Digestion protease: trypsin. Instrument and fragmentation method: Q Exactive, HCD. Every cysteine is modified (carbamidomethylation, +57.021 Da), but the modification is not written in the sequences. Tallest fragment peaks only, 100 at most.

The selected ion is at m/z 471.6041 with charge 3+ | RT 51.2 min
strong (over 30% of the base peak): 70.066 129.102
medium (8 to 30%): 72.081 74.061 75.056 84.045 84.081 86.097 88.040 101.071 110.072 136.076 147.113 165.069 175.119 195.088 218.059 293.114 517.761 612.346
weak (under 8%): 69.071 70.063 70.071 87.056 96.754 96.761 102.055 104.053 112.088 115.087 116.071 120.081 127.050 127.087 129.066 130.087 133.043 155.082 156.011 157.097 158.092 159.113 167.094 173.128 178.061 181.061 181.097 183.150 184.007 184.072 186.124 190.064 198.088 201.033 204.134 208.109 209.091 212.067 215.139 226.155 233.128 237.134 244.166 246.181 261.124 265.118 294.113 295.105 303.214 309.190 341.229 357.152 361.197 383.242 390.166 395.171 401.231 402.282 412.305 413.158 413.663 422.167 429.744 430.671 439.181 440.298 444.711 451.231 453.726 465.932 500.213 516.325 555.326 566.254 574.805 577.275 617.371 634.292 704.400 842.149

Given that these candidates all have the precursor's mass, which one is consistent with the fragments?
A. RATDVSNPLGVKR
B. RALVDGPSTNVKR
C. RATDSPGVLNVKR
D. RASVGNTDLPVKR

Option B, RALVDGPSTNVKR.

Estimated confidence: 0.99
Peak labels: 175.119 -> y1, 303.214 -> y2, 402.282 -> y3, 516.325 -> y4, 617.371 -> y5, 309.190 -> y5++, 704.400 -> y6, 401.231 -> y7++, 429.744 -> y8++, 341.229 -> b3, 440.298 -> b4, 555.326 -> b5, 612.346 -> b6, 158.092 -> y1-NH3, 412.305 -> a4, 465.932 -> prec-NH3+++, 70.066 -> immonium P, 72.081 -> immonium V, 74.061 -> immonium T, 84.081 -> immonium K-NH3, 86.097 -> immonium L/I, 87.056 -> immonium N, 88.040 -> immonium D, 112.088 -> immonium R-NH3